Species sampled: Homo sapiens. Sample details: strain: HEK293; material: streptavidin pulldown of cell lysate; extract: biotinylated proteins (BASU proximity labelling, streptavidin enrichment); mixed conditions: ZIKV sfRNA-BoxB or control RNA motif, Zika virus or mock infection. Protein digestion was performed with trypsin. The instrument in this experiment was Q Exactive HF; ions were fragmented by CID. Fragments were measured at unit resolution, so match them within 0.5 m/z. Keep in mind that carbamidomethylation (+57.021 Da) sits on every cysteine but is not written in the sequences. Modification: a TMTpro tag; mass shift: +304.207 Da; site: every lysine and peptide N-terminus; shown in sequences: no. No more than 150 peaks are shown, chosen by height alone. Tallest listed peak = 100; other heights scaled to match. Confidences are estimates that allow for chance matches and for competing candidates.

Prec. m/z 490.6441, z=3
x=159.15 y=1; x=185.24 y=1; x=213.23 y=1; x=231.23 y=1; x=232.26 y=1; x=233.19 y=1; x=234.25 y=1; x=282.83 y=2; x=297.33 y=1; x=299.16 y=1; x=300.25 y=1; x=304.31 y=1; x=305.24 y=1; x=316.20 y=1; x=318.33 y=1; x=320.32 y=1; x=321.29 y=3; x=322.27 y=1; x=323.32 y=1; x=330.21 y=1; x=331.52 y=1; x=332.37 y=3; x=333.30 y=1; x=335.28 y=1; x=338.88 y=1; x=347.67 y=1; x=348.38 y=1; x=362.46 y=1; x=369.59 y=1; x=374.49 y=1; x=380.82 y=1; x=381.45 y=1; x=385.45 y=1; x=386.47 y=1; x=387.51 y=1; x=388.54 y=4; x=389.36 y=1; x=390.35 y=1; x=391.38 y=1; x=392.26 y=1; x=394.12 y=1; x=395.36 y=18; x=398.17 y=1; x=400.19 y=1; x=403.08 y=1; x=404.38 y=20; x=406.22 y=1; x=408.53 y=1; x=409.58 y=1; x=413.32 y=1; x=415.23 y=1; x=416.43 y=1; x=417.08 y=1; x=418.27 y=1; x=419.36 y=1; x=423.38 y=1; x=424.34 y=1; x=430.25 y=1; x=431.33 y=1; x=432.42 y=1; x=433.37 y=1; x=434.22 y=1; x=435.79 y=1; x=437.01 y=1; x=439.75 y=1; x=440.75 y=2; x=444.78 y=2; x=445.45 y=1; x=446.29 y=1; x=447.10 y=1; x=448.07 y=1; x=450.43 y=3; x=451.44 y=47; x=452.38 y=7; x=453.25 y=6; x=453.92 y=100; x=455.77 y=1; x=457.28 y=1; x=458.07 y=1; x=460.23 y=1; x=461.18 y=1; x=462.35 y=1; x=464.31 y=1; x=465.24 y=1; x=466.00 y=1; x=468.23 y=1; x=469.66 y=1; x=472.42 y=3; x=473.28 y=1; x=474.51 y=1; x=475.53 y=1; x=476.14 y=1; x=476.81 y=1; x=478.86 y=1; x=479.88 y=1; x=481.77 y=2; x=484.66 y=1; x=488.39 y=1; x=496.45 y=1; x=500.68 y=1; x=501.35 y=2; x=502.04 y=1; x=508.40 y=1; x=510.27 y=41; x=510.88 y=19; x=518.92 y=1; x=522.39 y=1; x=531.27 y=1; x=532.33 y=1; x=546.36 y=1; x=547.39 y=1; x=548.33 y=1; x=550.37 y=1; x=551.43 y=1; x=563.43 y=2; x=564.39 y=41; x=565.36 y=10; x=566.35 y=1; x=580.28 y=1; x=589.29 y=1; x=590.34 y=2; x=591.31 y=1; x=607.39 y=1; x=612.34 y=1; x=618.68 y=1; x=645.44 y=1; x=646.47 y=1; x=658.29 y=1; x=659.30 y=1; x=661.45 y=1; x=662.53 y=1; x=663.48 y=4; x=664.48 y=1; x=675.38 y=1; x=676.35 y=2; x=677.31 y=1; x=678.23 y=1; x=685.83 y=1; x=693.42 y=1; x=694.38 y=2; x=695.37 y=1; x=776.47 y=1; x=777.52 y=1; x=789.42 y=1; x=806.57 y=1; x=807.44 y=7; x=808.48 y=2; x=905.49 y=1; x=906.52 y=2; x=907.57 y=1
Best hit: GSSASLVLK [good]
Mods: only the fixed ones
Molecular formula: C53[13C]14H118N12[15N]4O19
Calculated monoisotopic mass: 1468.9110 Da
Share of listed intensity explained: 75%
Bond coverage: 3 of 8
What each peak is: y3^2+ at 332.37; b6-H2O^2+ at 395.36; b6^2+ at 404.38; y1 at 451.44; y1 isotope at 452.38; b7^2+ at 453.92; b8^2+ at 510.27; y2 at 564.39; y2 isotope at 565.36; y3 at 663.48; y3 isotope at 664.48; b6 at 807.44; b6 isotope at 808.48